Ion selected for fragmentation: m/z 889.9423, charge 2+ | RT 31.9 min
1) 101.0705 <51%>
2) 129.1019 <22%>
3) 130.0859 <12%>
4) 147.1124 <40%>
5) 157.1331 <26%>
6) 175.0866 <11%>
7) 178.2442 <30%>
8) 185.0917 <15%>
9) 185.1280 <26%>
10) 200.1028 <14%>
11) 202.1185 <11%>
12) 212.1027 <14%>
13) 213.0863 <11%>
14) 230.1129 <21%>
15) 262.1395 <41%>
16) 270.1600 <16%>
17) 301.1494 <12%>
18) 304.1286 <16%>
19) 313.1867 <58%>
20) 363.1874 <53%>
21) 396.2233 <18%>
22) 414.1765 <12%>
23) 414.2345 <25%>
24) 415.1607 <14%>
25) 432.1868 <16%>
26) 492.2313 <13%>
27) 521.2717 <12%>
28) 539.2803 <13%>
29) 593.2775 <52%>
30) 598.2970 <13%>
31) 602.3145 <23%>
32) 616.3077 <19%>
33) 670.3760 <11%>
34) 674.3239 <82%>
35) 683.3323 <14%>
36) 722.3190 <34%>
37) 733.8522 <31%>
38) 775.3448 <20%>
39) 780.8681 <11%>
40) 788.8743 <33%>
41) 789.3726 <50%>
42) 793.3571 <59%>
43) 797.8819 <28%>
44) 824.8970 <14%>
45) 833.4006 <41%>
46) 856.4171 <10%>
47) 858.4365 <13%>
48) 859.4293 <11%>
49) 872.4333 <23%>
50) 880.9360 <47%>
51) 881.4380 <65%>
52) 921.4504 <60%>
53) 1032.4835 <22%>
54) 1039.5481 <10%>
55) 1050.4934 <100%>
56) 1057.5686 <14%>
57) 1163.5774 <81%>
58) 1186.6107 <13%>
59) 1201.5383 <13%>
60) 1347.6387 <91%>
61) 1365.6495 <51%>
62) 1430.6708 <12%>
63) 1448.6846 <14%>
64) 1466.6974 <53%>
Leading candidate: LAQTW[+15.9949]IEKAETETDK - good
Mods: oxidation on W5
Mass error: -1.9 ppm
Cleavages seen: 14 of 14
Residues the ladder does not order: none
Fragment matches:
1) 101.0705 <51%> [Q immonium]
2) 129.1019 <22%> [y(1)-H2O]
3) 130.0859 <12%> [y(1)-NH3]
4) 147.1124 <40%> [y(1)]
5) 157.1331 <26%> [a(2)]
6) 175.0866 <11%> [none]
7) 178.2442 <30%> [none]
8) 185.0917 <15%> [none]
9) 185.1280 <26%> [b(2)]
10) 200.1028 <14%> [internal-AQ]
11) 202.1185 <11%> [internal-QT-CO]
12) 212.1027 <14%> [internal-QT-H2O]
13) 213.0863 <11%> [none]
14) 230.1129 <21%> [internal-QT]
15) 262.1395 <41%> [y(2)]
16) 270.1600 <16%> [none]
17) 301.1494 <12%> [internal-AQT]
18) 304.1286 <16%> [internal-TW[+15.9949]]
19) 313.1867 <58%> [b(3)]
20) 363.1874 <53%> [y(3)]
21) 396.2233 <18%> [b(4)-H2O]
22) 414.1765 <12%> [internal-QTW[+15.9949]-H2O]
23) 414.2345 <25%> [b(4)]
24) 415.1607 <14%> [none]
25) 432.1868 <16%> [internal-QTW[+15.9949]]
26) 492.2313 <13%> [y(4)]
27) 521.2717 <12%> [none]
28) 539.2803 <13%> [none]
29) 593.2775 <52%> [y(5)]
30) 598.2970 <13%> [b(5)-H2O]
31) 602.3145 <23%> [none]
32) 616.3077 <19%> [b(5)]
33) 670.3760 <11%> [none]
34) 674.3239 <82%> [y(11)-H2O++]
35) 683.3323 <14%> [y(11)++]
36) 722.3190 <34%> [y(6)]
37) 733.8522 <31%> [y(12)++]
38) 775.3448 <20%> [y(7)-H2O]
39) 780.8681 <11%> [none]
40) 788.8743 <33%> [y(13)-H2O++]
41) 789.3726 <50%> [y(13)-NH3++]
42) 793.3571 <59%> [y(7)]
43) 797.8819 <28%> [y(13)++]
44) 824.8970 <14%> [none]
45) 833.4006 <41%> [y(14)++]
46) 856.4171 <10%> [none]
47) 858.4365 <13%> [b(7)]
48) 859.4293 <11%> [none]
49) 872.4333 <23%> [none]
50) 880.9360 <47%> [p-H2O++]
51) 881.4380 <65%> [p-NH3++]
52) 921.4504 <60%> [y(8)]
53) 1032.4835 <22%> [y(9)-H2O]
54) 1039.5481 <10%> [b(9)-H2O]
55) 1050.4934 <100%> [y(9)]
56) 1057.5686 <14%> [b(9)]
57) 1163.5774 <81%> [y(10)]
58) 1186.6107 <13%> [b(10)]
59) 1201.5383 <13%> [none]
60) 1347.6387 <91%> [y(11)-H2O]
61) 1365.6495 <51%> [y(11)]
62) 1430.6708 <12%> [none]
63) 1448.6846 <14%> [y(12)-H2O]
64) 1466.6974 <53%> [y(12)]

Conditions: Species sampled: Prevotella intermedia ATCC 25611 = DSM 20706. Experimental condition: strain: ATCC 25611. The proteins were cleaved with trypsin. Instrument: Orbitrap Fusion Lumos.